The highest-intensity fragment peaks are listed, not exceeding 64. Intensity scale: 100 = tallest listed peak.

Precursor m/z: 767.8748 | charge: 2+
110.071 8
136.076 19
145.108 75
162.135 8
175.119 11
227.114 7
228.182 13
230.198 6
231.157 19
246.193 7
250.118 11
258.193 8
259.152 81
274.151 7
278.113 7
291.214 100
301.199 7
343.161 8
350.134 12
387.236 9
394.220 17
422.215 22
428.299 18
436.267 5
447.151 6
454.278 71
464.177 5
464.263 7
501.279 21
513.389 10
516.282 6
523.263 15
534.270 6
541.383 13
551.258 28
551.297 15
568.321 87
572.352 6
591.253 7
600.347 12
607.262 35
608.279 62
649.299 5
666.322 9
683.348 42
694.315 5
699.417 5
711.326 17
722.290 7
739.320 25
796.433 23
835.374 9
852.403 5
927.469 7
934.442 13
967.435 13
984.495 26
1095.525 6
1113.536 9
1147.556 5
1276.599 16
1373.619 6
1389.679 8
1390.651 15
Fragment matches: 136.076 [imm Y] | 145.108 [tag ion] | 231.157 [a(1)] | 250.118 [internal NY-CO] | 259.152 [b(1)] | 278.113 [internal NY] | 291.214 [y(1)] | 343.161 [internal IDN] | 350.134 [internal YEG] | 394.220 [a(2)] | 422.215 [b(2)] | 436.267 [y(2)-H2O] | 454.278 [y(2)] | 523.263 [a(3)] | 551.258 [b(3)] | 551.297 [y(3)-NH3] | 568.321 [y(3)] | 591.253 [b(4)-NH3] | 608.279 [b(4)] | 666.322 [y(4)-NH3] | 683.348 [y(4)] | 711.326 [a(5)] | 722.290 [b(5)-NH3] | 739.320 [b(5)] | 796.433 [y(5)] | 835.374 [b(6)-NH3] | 852.403 [b(6)] | 927.469 [y(6)] | 967.435 [b(7)] | 984.495 [y(7)] | 1095.525 [y(8)-H2O] | 1113.536 [y(8)] | 1276.599 [y(9)]
Likeliest peptide: (itraq4)-NYEGMIDNYK(itraq4)
Estimated confidence: secure
Modifications: an iTRAQ 4-plex tag on the N-terminus and an iTRAQ 4-plex tag on K10
Monoisotopic mass: 1533.7377 Da
Matched intensity: 75%
Cleavages seen: 9 of 9
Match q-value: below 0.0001
Organism: Mus musculus
Residues the ladder does not order: none

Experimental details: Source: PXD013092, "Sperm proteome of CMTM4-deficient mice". Taxon: Mus musculus. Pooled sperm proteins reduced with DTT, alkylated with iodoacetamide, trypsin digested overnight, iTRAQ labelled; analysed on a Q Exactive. Sample conditions: material: sperm; itraq mix: Cmtm4 knockout and wild type. Digestion was done with trypsin. The mass spectrometer used for acquisition was Q Exactive.